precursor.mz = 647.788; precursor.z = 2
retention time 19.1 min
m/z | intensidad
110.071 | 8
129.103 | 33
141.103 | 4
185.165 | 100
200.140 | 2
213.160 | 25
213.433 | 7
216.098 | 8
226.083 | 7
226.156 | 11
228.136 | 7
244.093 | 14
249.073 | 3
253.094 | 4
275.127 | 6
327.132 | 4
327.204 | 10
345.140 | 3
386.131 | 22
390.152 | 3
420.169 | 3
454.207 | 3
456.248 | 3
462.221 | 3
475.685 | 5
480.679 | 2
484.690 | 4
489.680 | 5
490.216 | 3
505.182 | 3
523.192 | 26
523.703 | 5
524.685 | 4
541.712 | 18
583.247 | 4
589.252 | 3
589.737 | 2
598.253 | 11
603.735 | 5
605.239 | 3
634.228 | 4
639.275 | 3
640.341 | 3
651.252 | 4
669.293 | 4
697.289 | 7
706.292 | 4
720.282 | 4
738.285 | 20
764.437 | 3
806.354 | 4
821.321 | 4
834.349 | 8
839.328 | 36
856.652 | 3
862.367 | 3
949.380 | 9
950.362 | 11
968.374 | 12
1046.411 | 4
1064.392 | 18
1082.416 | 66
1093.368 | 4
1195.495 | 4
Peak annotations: 185.165 [a2+]; 1082.416 [y9+]; 839.328 [y7+]; 523.192 [y4+]; 213.160 [b2+]; 386.131 [y3+]; 738.285 [y6+]; 541.712 [y9++]; 244.093 [NE internal]; 968.374 [y8+]; 950.362 [y8-H2O+]; 598.253 [y10++]; 327.204 [b3+]; 216.098 [SQ internal]; 110.071 [imm(H)]; 226.083 [NE-H2O internal]; 228.136 [IN internal]; 275.127 [HH internal]; 475.685 [y8-H2O++]; 821.321 [y7-H2O+]; 253.094 [HD internal]; 484.690 [y8++]; 1195.495 [y10+]; 634.228 [y5-NH3+]; 327.132 [NET-H2O internal]; 651.252 [y5+]; 345.140 [NET internal]; 456.248 [b4+]; 249.073 [y2+]; 639.275 [p-NH3++]; 420.169 [y7++]; 454.207 [TSQH internal]; 505.182 [y4-H2O+]; 390.152 [HHD internal]; 589.252 [y10-H2O++]; 490.216 [SQHH internal]; 200.140 [IN-CO internal]; 589.737 [y10-NH3++]
Rank 1: VINETSQHHDD
Confidence: 99%
Other possibilities: n/a
Formula: C52H79N17O22
Intensity explained: 75%
Bonds covered: 9 of 10
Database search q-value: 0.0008
Protein: Vimentin (VIM, P08670)
Location: 454-464
Species: Homo sapiens

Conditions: This sample is of Homo sapiens origin. Conditions of this sample: extract: MHC class I immunoprecipitated peptides. The spectra come from peptides that were not subjected to protease digestion. MS instrument: orbitrap.